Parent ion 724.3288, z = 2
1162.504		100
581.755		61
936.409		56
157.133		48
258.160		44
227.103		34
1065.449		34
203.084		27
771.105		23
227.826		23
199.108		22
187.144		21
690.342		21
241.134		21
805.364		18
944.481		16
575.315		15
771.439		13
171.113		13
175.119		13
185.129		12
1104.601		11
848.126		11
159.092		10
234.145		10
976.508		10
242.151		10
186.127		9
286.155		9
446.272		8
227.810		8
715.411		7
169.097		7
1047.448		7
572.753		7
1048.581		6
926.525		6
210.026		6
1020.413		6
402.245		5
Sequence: WVPEMDDETVAR (confident, 99%)
Calculated mass: 1446.6449 Da | Error: -1.3 ppm | Matched intensity: 60%
Labelled peaks: 159.092 (immonium W) | 171.113 (int. VA) | 175.119 (y1) | 199.108 (int. PE-CO) | 227.103 (int. PE) | 258.160 (a2) | 286.155 (b2) | 446.272 (y4) | 572.753 (y10-H2O(2+)) | 575.315 (y5) | 581.755 (y10(2+)) | 690.342 (y6) | 805.364 (y7) | 936.409 (y8) | 1047.448 (y9-H2O) | 1065.449 (y9) | 1162.504 (y10)

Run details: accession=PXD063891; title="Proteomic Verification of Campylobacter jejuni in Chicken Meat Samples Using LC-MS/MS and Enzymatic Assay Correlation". Proteins were proteolysed with trypsin. Instrument | Orbitrap Exploris 240.